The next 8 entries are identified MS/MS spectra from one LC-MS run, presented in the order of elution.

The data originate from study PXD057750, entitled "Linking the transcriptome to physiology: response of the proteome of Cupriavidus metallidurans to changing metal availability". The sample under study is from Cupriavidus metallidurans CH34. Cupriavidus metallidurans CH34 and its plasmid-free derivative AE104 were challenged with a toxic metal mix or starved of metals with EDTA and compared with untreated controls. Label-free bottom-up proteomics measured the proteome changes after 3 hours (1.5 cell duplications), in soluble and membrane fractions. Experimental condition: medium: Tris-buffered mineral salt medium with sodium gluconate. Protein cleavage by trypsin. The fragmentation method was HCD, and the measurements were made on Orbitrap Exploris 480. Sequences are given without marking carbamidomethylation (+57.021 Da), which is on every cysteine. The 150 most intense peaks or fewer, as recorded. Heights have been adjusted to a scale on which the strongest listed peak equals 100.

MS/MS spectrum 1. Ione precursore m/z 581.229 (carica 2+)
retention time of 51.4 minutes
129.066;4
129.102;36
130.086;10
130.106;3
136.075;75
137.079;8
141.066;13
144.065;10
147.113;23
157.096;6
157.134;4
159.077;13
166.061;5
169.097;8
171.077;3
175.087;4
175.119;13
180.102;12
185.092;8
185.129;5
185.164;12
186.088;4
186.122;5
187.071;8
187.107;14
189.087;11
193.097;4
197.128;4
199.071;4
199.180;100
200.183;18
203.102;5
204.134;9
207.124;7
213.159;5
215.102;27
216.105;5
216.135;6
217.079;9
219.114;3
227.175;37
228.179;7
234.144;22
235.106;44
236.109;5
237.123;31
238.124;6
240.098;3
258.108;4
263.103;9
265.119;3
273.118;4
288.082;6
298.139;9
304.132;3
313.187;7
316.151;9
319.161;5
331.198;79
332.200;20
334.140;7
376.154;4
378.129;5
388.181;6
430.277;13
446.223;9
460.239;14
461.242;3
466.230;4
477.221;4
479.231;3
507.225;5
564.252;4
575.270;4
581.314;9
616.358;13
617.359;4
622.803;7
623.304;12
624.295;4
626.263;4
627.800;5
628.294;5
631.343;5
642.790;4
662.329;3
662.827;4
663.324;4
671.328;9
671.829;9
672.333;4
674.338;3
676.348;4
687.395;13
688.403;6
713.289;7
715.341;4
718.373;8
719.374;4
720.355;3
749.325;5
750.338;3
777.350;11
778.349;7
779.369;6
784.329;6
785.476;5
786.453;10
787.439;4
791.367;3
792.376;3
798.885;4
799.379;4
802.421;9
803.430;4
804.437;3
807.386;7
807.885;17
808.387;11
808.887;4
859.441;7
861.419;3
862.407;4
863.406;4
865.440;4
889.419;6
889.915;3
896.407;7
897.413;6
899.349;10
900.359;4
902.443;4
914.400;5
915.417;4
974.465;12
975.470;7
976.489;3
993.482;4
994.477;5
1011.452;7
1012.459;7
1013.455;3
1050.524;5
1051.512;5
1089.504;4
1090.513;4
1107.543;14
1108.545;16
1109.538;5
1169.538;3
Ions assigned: 147.113: y1 | 204.134: y2 | 319.161: y3 | 466.230: y4 | 626.263: y5 | 713.289: y6 | 784.329: y7 | 899.349: y8 | 263.103: b2 | 378.129: b3 | 129.102: y1-H2O | 130.086: y1-NH3 | 186.122: y2-H2O | 187.107: y2-NH3 | 235.106: a2 | 130.106: y1-H2O isotope | 236.109: a2 isotope | 900.359: y8 isotope
Proposed peptides:
- DFDASCFDGK, 0.90
Further peaks fit a co-eluting peptide: IIVDTYGGASPHGGGAFSGKDPSK, charge 4, m/z 580.29; its peaks: 227.175: b2 | 234.144: y2 | 331.198: y3 | 446.223: y4 | 631.343: y6 | 718.373: y7 | 865.440: y8 | 1050.524: y11 | 1107.543: y12

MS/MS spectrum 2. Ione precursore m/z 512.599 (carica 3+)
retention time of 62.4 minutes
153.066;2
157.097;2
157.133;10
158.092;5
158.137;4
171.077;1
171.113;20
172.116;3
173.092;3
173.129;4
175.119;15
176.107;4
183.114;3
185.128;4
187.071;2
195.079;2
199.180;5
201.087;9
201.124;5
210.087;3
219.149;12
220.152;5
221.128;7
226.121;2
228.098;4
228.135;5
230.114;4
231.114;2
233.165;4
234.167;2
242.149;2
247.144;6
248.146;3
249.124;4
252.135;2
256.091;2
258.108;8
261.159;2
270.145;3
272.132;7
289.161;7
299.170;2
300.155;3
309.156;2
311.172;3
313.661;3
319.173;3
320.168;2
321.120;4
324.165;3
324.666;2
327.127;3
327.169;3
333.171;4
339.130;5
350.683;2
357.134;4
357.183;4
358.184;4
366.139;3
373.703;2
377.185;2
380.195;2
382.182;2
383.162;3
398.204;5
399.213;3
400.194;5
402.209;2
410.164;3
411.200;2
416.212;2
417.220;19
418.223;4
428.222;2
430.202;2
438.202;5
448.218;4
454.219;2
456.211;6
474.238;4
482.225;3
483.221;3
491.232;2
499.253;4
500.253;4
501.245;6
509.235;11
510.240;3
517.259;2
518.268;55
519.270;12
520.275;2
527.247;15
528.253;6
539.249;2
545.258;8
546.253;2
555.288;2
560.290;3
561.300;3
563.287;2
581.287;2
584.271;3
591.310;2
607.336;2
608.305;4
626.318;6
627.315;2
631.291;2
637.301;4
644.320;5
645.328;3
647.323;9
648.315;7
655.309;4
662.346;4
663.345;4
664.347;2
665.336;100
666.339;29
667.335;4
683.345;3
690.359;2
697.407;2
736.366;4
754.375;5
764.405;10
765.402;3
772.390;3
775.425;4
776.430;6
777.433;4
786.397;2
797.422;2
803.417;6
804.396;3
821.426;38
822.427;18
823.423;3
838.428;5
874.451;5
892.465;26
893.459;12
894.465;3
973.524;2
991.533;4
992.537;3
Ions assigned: 175.119: y1 | 289.161: y2 | 417.220: y3 | 518.268: y4 | 665.336: y5 | 333.171: y5++ | 764.405: y6 | 821.426: y7 | 892.465: y8 | 991.533: y9 | 683.345: y13++ | 171.113: b2 | 300.155: b3 | 545.258: b6 | 644.320: b7 | 772.390: b9 | 158.092: y1-NH3 | 272.132: y2-NH3 | 399.213: y3-H2O | 400.194: y3-NH3 | 500.253: y4-H2O | 501.245: y4-NH3 | 647.323: y5-H2O | 648.315: y5-NH3 | 324.165: y5-H2O++ | 373.703: y6-H2O++ | 803.417: y7-H2O | 804.396: y7-NH3 | 402.209: y7-H2O++ | 874.451: y8-H2O | 973.524: y9-H2O | 527.247: b6-H2O | 626.318: b7-H2O | 754.375: b9-H2O | 517.259: a6 | 157.097: int(GV) | 173.092: int(AE-CO) | 173.129: int(TV-CO) | 183.114: int(TV-H2O) | 187.071: int(EG) | 201.087: int(AE) | 201.124: int(TV) | 219.149: int(VF-CO) | 221.128: int(FT-CO) | 228.135: int(VAG) | 230.114: int(TQ) | 231.114: int(FT-H2O) | 247.144: int(VF) | 249.124: int(FT) | 258.108: int(AEG) | 172.116: b2 isotope | 324.666: y5-H2O++ isotope | 418.223: y3 isotope | 519.270: y4 isotope | 520.275: y4 2nd isotope | 528.253: b6-H2O isotope | 645.328: b7 isotope | 666.339: y5 isotope | 765.402: y6 isotope | 822.427: y7 isotope | 823.423: y7 2nd isotope | 992.537: y9 isotope
Proposed peptides:
- VAEGSTVAGVFTQNR, 0.99

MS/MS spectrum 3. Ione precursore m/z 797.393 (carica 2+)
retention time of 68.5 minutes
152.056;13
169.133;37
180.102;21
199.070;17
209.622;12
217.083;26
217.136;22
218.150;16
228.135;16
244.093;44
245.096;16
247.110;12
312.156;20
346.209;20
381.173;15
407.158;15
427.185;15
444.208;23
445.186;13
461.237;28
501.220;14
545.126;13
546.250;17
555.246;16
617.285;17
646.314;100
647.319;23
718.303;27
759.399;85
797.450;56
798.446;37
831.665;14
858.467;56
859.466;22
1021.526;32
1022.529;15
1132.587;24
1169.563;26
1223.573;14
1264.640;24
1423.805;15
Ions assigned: 218.150: y2 | 346.209: y3 | 461.237: y4 | 646.314: y6 | 759.399: y7 | 858.467: y8 | 1021.526: y9 | 217.083: b2 | 445.186: b4 | 444.208: y4-NH3 | 199.070: b2-H2O | 312.156: b3-H2O | 427.185: b4-H2O | 555.246: b5-H2O | 718.303: b6-H2O | 244.093: int(DQ) | 407.158: int(DQY) | 245.096: int(DQ) isotope | 647.319: y6 isotope | 859.466: y8 isotope | 1022.529: y9 isotope
Proposed peptides:
- ESLDQYVIGQDQAK, 0.99

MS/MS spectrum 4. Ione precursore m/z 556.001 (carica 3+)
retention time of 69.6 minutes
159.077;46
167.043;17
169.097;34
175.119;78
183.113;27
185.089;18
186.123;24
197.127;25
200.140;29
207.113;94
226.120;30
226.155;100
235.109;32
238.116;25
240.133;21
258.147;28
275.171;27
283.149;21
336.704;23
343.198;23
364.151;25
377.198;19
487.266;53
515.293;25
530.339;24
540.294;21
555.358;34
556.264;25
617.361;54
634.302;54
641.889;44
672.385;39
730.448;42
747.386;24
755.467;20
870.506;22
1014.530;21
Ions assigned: 275.171: y2 | 617.361: y6 | 730.448: y7 | 641.889: y12++ | 159.077: b2 | 258.147: y2-NH3 | 238.116: b3-H2O | 343.198: int(LSAA)
Proposed peptides:
- GTPKPVIDKLSAALQK, 0.90

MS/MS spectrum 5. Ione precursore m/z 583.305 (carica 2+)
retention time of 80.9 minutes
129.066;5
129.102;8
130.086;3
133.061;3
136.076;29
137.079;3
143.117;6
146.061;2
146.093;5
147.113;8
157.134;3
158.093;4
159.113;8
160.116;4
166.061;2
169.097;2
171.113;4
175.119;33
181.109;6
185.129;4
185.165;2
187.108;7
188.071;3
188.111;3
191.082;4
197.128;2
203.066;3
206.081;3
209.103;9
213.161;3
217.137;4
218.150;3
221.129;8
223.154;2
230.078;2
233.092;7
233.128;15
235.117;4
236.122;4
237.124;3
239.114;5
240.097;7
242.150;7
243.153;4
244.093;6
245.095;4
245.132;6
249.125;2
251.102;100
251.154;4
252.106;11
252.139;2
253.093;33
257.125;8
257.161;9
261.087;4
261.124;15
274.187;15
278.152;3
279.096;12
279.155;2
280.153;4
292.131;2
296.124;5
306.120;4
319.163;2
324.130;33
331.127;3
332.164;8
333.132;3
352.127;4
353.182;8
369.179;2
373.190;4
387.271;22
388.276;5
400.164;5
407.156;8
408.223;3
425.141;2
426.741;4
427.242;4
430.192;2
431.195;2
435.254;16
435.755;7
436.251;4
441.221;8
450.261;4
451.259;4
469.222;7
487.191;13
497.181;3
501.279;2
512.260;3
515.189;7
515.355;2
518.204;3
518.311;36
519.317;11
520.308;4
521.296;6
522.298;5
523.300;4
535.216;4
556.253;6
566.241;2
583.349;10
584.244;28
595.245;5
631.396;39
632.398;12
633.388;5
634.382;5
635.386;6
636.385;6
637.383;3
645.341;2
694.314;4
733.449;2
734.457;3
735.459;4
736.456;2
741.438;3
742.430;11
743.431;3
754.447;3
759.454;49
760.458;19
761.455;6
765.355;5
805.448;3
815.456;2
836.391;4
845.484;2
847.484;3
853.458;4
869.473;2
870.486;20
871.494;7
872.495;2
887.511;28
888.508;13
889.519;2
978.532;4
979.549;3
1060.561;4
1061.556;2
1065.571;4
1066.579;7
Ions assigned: 175.119: y1 | 274.187: y2 | 387.271: y3 | 518.311: y4 | 631.396: y5 | 759.454: y6 | 887.511: y7 | 279.096: b2 | 407.156: b3 | 535.216: b4 | 158.093: y1-NH3 | 257.161: y2-NH3 | 501.279: y4-NH3 | 742.430: y6-NH3 | 870.486: y7-NH3 | 261.087: b2-H2O | 251.102: a2 | 185.165: int(IV-CO) | 213.161: int(IV) | 217.137: int(LM-CO) | 242.150: int(QL) | 245.132: int(LM) | 257.125: int(QQ) | 292.131: int(YQ) | 373.190: int(QLM) | 136.076: imm(Y) | 137.079: imm(Y) isotope | 252.106: a2 isotope | 388.276: y3 isotope | 519.317: y4 isotope | 632.398: y5 isotope | 743.431: y6-NH3 isotope | 760.458: y6 isotope | 761.455: y6 2nd isotope | 871.494: y7-NH3 isotope | 872.495: y7-NH3 2nd isotope | 888.508: y7 isotope | 889.519: y7 2nd isotope
Proposed peptides:
- DYQQLMIVR, 0.99
Further peaks fit a co-eluting peptide: AVDGHDVAAVDNAIALAK, charge 3, m/z 583.98; its peaks: 147.113: y1 | 171.113: b2 | 218.150: y2 | 515.355: y5 | 595.245: b6 | 694.314: b7 | 765.355: b8 | 815.456: y8 | 836.391: b9

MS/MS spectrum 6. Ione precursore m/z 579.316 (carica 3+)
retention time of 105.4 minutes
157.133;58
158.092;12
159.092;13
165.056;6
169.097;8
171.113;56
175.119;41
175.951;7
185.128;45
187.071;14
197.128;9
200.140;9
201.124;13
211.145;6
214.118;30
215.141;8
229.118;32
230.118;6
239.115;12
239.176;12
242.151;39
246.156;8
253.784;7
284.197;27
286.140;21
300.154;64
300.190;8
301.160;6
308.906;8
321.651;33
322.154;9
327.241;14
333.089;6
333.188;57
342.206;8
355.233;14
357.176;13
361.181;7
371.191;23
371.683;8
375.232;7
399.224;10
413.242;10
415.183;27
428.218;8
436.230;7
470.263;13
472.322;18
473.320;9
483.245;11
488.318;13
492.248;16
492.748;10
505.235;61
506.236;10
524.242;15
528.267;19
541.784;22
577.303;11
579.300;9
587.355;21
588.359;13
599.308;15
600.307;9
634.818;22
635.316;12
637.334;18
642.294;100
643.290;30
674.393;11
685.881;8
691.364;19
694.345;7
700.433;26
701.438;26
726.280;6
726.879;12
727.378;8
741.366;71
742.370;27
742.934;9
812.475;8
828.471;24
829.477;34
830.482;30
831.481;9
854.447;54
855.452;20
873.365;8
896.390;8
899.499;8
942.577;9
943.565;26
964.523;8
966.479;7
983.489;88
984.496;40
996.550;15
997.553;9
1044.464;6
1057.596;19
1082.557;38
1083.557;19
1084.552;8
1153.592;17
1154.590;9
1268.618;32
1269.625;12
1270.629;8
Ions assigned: 175.119: y1 | 333.188: y3 | 505.235: y5 | 642.294: y6 | 321.651: y6++ | 741.366: y7 | 371.191: y7++ | 854.447: y8 | 983.489: y9 | 492.248: y9++ | 1082.557: y10 | 541.784: y10++ | 1153.592: y11 | 577.303: y11++ | 1268.618: y12 | 634.818: y12++ | 691.364: y13++ | 726.879: y14++ | 171.113: b2 | 284.197: b3 | 355.233: b4 | 158.092: y1-NH3 | 483.245: y9-H2O++ | 327.241: a4 | 157.133: int(IA-CO) | 185.128: int(IA) | 187.071: int(DA) | 201.124: int(LD-CO) | 229.118: int(LD) | 242.151: int(GIA) | 286.140: int(DAV) | 300.154: int(ALD) | 399.224: int(LDAV) | 413.242: int(IALD) | 415.183: int(DAVE) | 301.160: int(ALD) isotope | 322.154: y6++ isotope | 492.748: y9++ isotope | 506.236: y5 isotope | 635.316: y12++ isotope | 727.378: y14++ isotope | 742.370: y7 isotope | 855.452: y8 isotope | 984.496: y9 isotope | 1083.557: y10 isotope | 1084.552: y10 2nd isotope | 1154.590: y11 isotope | 1269.625: y12 isotope | 1270.629: y12 2nd isotope
Proposed peptides:
- LGIALDAVEIVHGDTGR, 0.99

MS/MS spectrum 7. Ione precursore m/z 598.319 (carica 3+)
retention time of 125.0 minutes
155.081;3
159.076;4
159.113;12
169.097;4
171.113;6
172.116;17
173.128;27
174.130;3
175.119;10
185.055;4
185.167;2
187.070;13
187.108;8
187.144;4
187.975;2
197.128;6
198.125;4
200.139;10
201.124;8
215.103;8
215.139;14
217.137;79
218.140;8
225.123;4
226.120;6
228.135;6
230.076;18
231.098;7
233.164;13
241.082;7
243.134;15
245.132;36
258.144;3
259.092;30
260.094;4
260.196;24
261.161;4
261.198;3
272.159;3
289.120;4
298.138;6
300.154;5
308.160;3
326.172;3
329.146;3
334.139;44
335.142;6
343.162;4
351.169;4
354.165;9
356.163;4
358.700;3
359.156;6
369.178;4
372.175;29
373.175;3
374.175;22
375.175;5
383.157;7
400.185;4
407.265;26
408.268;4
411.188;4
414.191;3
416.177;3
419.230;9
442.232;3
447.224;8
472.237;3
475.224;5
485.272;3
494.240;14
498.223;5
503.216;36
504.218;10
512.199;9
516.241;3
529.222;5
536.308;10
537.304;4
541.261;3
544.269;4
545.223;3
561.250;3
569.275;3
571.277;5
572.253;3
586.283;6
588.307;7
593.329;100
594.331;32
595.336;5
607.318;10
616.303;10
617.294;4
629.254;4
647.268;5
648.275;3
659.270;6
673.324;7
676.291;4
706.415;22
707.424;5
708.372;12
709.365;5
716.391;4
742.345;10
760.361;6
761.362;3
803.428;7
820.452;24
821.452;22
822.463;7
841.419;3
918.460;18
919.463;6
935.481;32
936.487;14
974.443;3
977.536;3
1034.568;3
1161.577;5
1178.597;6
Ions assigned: 175.119: y1 | 494.240: y4 | 607.318: y5 | 708.372: y6 | 977.536: y9 | 201.124: b2 | 272.159: b3 | 803.428: y7-H2O | 442.232: b5-H2O | 173.128: a2 | 174.130: a2 isotope
Proposed peptides:
- SIATSIDQGVLTIGFDR, 0.90
Further peaks fit a co-eluting peptide: MLEEIGSVDNIGEFIK, charge 3, m/z 598.64; its peaks: 245.132: b2 | 260.196: y2 | 374.175: b3 | 407.265: y3 | 503.216: b4 | 536.308: y4 | 593.329: y5 | 616.303: b5 | 673.324: b6 | 706.415: y6 | 760.361: b7 | 820.452: y7 | 935.481: y8

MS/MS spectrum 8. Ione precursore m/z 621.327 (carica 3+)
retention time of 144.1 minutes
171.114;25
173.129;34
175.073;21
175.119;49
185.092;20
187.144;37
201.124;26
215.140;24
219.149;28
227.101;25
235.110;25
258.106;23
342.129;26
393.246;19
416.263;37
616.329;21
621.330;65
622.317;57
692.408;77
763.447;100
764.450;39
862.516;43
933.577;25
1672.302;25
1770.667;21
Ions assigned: 175.119: y1 | 416.263: y4 | 692.408: y6 | 763.447: y7 | 862.516: y8 | 175.073: b2 | 258.106: b3-H2O | 621.330: parent+++ | 171.114: int(AV) | 227.101: int(PE) | 235.110: int(AY) | 342.129: int(PED) | 764.450: y7 isotope
Proposed peptides:
- SSTPEDIAQAVAYLAVAR, 0.90